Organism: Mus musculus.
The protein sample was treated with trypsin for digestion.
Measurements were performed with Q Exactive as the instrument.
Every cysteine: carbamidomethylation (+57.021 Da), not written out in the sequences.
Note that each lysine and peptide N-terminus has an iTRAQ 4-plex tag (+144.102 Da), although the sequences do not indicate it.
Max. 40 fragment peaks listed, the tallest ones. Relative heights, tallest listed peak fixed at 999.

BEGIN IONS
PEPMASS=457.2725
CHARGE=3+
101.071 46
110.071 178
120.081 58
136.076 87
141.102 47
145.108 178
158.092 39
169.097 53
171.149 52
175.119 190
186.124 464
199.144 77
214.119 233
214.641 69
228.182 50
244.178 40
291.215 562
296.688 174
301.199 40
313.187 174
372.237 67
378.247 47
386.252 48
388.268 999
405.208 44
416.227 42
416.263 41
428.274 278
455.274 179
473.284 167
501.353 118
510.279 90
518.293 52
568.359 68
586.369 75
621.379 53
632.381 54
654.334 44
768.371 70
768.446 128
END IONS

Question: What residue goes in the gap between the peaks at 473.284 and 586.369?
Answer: Between the peaks lies a gap of 113.085, matching leucine or isoleucine (L/I), for which the residue mass is 113.084.

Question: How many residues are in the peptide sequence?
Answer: The peptide has 9 residues.

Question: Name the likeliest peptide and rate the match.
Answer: VQTLLQDHK
Confidence: very strong

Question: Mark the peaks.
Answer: 291.215 y1+ | 428.274 y2+ | 214.641 y2++ | 244.178 b1+ | 372.237 b2+ | 473.284 b3+ | 586.369 b4+ | 654.334 y4-NH3+ | 455.274 b3-H2O+ | 568.359 b4-H2O+ | 101.071 Q immonium | 110.071 H immonium | 145.108 cleaved tag

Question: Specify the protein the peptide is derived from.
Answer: Mitochondrial nicotinamide adenine dinucleotide transporter SLC25A51 (Slc25a51, Q5HZI9), residues 142 to 150.

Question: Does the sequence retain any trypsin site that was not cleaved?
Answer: No missed cleavages.